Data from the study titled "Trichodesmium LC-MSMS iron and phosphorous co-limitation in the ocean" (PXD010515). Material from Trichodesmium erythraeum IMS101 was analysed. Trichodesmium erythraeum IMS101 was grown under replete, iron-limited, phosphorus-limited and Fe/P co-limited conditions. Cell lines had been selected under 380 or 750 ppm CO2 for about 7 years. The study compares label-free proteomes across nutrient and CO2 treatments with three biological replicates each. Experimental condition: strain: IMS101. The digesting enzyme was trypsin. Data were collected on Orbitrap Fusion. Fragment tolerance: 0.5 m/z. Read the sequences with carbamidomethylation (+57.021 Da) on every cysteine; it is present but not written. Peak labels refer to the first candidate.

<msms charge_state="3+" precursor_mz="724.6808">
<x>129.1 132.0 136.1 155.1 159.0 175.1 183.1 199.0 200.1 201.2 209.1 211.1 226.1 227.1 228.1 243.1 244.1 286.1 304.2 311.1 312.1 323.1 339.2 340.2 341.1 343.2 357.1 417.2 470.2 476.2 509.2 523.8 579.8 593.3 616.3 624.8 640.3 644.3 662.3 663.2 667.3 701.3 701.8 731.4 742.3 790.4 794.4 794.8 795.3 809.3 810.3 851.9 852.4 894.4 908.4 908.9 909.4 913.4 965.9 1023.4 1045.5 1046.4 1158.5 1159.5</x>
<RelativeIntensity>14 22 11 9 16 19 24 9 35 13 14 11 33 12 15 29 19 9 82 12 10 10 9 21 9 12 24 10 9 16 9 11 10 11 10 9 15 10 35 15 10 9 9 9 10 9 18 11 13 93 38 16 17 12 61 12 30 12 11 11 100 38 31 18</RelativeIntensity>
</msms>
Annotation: y1+ +R (175.1), y2+ +E (304.2), y4+ +GD (476.2), y5+ +W (662.3), y6+ +F (809.3), y7+ +V (908.4), y8+ +H (1045.5), y9+ +I (1158.5), y9++ (579.8), y11++ +DK (701.3), y12++ +W (794.4), y13++ +D (852.4), y14++ +I (908.9), y15++ +N (965.9), b2+ +NQ (243.1), b3+ +N (357.1), b4+ +I (470.2), y2-H2O+ (286.1), b2-NH3+ (226.1), imm W (159.0), y5+ isotope (663.2), y6+ isotope (810.3), y8+ isotope (1046.4), y9+ isotope (1159.5)
Peptide: NQNIDWDKIHVFWGDER
Conf.: 0.99
Elemental formula: C98H138N28O29
Calculated monoisotopic mass: 2171.0185 Da
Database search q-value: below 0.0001
Protein's organism: Trichodesmium erythraeum
Precursor neutral mass: 2171.021 Da